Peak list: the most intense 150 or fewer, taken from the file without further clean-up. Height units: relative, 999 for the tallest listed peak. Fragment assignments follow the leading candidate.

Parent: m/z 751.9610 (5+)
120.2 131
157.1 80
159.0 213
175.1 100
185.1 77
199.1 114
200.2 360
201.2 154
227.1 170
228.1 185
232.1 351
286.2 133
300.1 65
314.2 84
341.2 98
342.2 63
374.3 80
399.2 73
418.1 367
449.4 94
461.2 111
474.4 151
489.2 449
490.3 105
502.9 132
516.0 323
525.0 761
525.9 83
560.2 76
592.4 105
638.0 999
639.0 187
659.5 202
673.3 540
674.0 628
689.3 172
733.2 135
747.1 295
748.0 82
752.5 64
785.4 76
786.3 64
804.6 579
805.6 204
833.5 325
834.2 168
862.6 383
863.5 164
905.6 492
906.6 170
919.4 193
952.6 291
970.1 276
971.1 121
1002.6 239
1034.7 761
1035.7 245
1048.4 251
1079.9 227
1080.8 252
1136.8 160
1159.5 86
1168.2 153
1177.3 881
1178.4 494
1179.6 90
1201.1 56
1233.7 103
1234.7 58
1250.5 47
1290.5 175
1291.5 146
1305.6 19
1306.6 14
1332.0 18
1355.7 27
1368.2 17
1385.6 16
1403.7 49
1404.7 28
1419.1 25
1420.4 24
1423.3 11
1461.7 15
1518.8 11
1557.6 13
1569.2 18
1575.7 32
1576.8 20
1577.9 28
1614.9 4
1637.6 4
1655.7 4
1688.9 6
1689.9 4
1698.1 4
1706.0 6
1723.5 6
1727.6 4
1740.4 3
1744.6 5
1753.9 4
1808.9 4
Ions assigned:
- y1, 175.1
- y2, 232.1
- y3, 418.1
- y4, 489.2
- y6, 689.3
- y8, 919.4
- y9, 1048.4
- y11, 1290.5
- y12, 1403.7
- y14, 1575.7
- b6 2+, 374.3
- b7, 834.2
- b8 2+, 474.4
- b11 2+, 638.0
- b12 2+, 673.3
- b16 2+, 905.6
- b17 2+, 970.1
- b18 2+, 1034.7
- b22 2+, 1233.7
- b25 2+, 1419.1
- b28 2+, 1577.9
- y10-H2O, 1159.5
- b21-H2O 2+, 1168.2
- y1-H2O or b2 2+, 157.1
- b9 2+ or y9 2+, 525.0
- b13 2+ or b20 3+, 747.1
- b14 2+ or y7, 804.6
- y10 or b21 2+, 1177.3
- immonium F, 120.2
- immonium W, 159.0
- y4 M+1, 490.3
- y11 M+1, 1291.5
- y12 M+1, 1404.7
- y14 M+1, 1576.8
Best candidate: RRPHSLSITPEAFDSDEELGDILEEDDSLAWGR
P(correct): 99%
PTMs: none | Elemental formula: C161H247N45O59 | Error: -0.7 ppm | Intensity explained: 54% | Source protein: Protein bassoon (Bsn, O88737) | Precursor neutral mass: 3754.769 Da

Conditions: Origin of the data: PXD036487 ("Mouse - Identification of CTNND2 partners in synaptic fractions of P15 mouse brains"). The sample comes from Mus musculus. Experimental condition: strain: Swiss; material: brain synaptic membrane fraction; time: postnatal day 15. Peptides were generated by digestion with trypsin. Spectra were acquired by HCD fragmentation; the instrument was Orbitrap Fusion. Low-resolution MS/MS; allow 0.5 m/z on fragment masses.